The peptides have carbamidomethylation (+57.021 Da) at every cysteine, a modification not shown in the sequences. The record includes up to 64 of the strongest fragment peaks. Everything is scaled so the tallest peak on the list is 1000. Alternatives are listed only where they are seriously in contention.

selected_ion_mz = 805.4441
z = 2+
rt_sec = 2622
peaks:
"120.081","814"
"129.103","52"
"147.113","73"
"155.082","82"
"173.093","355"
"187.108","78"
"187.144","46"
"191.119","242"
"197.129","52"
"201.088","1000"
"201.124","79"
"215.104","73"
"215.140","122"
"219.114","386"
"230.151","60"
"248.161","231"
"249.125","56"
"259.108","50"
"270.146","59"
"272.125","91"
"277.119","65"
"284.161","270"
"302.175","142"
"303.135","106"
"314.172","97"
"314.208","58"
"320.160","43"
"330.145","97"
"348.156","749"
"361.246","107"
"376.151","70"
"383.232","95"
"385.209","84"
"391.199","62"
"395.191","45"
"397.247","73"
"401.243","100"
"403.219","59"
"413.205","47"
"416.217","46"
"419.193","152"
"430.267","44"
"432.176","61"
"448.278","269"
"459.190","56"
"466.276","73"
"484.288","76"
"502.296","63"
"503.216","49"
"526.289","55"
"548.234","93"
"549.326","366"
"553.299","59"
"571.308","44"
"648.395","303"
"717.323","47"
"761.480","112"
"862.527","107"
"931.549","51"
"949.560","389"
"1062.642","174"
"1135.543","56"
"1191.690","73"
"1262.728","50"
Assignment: AEFAEISTIVTSLTK (almost certain, 99%)
PTMs: none | Formula: C72H120N16O25 | Precursor error: +7.8 ppm | Bond coverage: 13 of 14 | Species: Cavia porcellus
Peak labels: 120.081 -> immonium F | 129.103 -> y1-H2O | 147.113 -> y1 | 173.093 -> a2 | 187.144 -> TI-CO internal | 191.119 -> FA-CO internal | 197.129 -> TI-H2O internal | 201.088 -> b2 | 201.124 -> IS internal | 215.140 -> TI internal | 219.114 -> FA internal | 230.151 -> y2-H2O | 248.161 -> y2 | 249.125 -> EF-CO internal | 259.108 -> EF-H2O internal | 277.119 -> EF internal | 314.172 -> AEI internal | 314.208 -> TIV internal | 320.160 -> a3 | 330.145 -> b3-H2O | 348.156 -> b3 | 361.246 -> y3 | 391.199 -> a4 | 401.243 -> STIV internal | 403.219 -> TSLT internal | 419.193 -> b4 | 430.267 -> y4-H2O | 448.278 -> y4 | 466.276 -> y9-H2O++ | 548.234 -> b5 | 549.326 -> y5 | 648.395 -> y6 | 761.480 -> y7 | 862.527 -> y8 | 931.549 -> y9-H2O | 949.560 -> y9 | 1062.642 -> y10 | 1191.690 -> y11 | 1262.728 -> y12

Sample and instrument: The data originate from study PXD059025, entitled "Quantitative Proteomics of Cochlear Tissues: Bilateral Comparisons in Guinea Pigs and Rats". Species listed for the study: Rattus norvegicus and Cavia porcellus. Experimental condition: run type: fraction series; material: cochlea (whole tissue); health: healthy; extract: SDS-PAGE in-gel trypsin digest; fraction: gel slice 4. The sample was digested using trypsin. Data were collected with HCD fragmentation on Q Exactive.